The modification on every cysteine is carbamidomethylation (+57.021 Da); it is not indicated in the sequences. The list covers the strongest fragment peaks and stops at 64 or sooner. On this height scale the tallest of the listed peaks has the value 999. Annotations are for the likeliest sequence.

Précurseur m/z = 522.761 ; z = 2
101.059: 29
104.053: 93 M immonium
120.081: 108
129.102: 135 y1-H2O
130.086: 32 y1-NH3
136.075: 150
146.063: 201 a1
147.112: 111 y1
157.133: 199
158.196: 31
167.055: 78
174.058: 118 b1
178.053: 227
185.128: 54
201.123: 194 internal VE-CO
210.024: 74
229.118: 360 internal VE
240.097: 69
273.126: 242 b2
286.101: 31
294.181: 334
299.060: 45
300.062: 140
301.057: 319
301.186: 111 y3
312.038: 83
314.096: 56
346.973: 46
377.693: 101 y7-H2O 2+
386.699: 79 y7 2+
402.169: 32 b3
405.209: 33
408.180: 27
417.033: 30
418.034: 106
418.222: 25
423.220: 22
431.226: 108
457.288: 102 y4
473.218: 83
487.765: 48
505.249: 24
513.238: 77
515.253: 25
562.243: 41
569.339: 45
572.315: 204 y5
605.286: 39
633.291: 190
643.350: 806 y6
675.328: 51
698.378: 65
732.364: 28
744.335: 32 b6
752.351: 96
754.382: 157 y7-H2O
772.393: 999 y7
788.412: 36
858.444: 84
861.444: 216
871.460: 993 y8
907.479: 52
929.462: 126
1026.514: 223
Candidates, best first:
* (ac)-MVEADRPGK	confident
Share of listed intensity explained: 56%; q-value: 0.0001; Order not fixed by the main ion series: P7-G8

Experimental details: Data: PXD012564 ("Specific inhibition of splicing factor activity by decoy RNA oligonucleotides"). Taxonomy: Homo sapiens. Digestion was done with trypsin. What were the spectra measured on? Q Exactive. The peak lists were processed by MaxQuant, which moves fragments of known charge to their 1+ m/z.